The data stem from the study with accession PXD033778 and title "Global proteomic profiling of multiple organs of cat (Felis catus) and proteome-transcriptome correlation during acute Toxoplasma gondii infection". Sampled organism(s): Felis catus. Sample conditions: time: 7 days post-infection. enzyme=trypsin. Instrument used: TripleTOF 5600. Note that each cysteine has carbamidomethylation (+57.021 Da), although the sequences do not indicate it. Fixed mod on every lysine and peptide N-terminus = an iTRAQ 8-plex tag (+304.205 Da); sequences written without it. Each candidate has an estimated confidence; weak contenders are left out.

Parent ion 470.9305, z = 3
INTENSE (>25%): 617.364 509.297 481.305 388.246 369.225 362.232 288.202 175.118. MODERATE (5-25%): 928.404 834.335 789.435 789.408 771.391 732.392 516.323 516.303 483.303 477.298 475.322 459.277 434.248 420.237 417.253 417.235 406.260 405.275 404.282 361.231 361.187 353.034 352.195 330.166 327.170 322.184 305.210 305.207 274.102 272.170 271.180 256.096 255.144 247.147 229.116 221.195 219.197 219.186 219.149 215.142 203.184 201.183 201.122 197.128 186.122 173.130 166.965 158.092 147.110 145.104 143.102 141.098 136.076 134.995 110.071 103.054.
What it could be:
#1 GFLGDTVELR: 0.90
Chemical formula: C56[13C]7H103N16[15N]O19
Calculated monoisotopic mass: 1409.7821 Da
Precursor mass error: -8.8 ppm
Matched intensity: 50%
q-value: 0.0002
Fragment ions:
158.092 y1-NH3
175.118 y1
201.122 int. TV
229.116 int. VE
271.180 y2-NH3
274.102 int. GDT
288.202 y2
305.210 cleaved tag
330.166 int. TVE
362.232 b1
417.253 y3
481.305 a2
509.297 b2
516.323 y4
617.364 y5
732.392 y6
771.391 y7-H2O
789.408 y7